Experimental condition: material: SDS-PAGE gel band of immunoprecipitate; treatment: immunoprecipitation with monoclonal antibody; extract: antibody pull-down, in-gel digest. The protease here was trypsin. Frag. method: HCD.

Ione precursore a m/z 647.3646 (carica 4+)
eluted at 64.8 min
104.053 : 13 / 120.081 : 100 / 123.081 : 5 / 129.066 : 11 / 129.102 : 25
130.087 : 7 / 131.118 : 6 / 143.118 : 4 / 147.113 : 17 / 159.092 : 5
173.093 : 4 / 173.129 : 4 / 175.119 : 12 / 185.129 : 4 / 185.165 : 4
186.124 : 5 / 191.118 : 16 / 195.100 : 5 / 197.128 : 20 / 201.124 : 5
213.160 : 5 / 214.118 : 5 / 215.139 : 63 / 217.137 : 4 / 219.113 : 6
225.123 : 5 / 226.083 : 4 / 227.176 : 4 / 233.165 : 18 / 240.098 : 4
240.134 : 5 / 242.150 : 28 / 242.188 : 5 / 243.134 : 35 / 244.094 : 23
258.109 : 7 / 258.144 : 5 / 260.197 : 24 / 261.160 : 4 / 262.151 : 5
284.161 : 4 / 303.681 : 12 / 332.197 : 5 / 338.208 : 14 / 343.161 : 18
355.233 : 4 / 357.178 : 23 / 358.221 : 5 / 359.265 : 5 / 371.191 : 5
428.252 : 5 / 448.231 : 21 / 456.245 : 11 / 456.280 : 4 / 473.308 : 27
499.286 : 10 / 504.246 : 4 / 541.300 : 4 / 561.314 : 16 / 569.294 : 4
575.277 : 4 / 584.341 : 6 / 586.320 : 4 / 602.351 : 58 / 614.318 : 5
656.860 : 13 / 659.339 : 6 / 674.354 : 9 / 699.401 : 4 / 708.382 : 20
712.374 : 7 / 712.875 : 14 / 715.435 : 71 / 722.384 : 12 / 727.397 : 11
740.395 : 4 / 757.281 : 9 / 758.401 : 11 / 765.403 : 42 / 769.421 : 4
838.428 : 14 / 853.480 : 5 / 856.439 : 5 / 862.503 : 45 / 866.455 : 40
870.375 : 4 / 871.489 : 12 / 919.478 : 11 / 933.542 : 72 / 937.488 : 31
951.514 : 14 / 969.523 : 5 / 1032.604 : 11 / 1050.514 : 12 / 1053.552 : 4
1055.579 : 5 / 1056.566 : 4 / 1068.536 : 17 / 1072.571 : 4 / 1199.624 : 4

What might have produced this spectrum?
EILQDKELSKEQLVAFLENVLK - 99%

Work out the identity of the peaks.
- y1, 147.11
- y2, 260.20
- y3, 359.27
- y4, 473.31
- y5, 602.35
- y6, 715.44
- y6^2+, 358.22
- y7, 862.50
- y8, 933.54
- y9, 1032.60
- b2, 243.13
- b6, 727.40
- b7, 856.44
- b8, 969.52
- b9, 1056.57
- y1-H2O, 129.10
- y1-NH3, 130.09
- y2-H2O, 242.19
- y4-NH3, 456.28
- y5-H2O, 584.34
- b2-H2O, 225.12
- b3-H2O, 338.21
- b7-H2O, 838.43
- b8-H2O, 951.51
- b12-H2O^2+, 712.37
- a2, 215.14
- a6, 699.40
- int. LS-CO, 173.13
- int. LV-CO, 185.17
- int. NV-CO, 186.12
- int. AF-CO, 191.12
- int. LS, 201.12
- int. LV, 213.16
- int. NV, 214.12
- int. AF, 219.11
- int. IL, 227.18
- int. FL-CO, 233.17
- int. EQ-H2O, 240.10
- int. KE-H2O, 240.13
- int. LQ, 242.15
- int. QD, 244.09
- int. EQ, 258.11
- int. KE, 258.14
- int. FL, 261.16
- int. AFL, 332.20
- int. ENV, 343.16
- int. ILQ, 355.23
- int. LQD, 357.18
- int. EQL, 371.19
- int. LENV, 456.25
- int. KEQL, 499.29
- int. FLEN, 504.25
- imm. F, 120.08

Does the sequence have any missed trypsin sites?
2 missed, following K6 and K10.

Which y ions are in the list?
y1, y2, y3, y4, y5, y6, y7, y8 and y9.

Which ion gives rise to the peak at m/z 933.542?
m/z 933.542: y8, the last 8 residues (AFLENVLK), charge 1+.

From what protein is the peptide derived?
DNA polymerase subunit gamma-2 (POLG2, Q9UHN1, Homo sapiens), residues 155 to 176.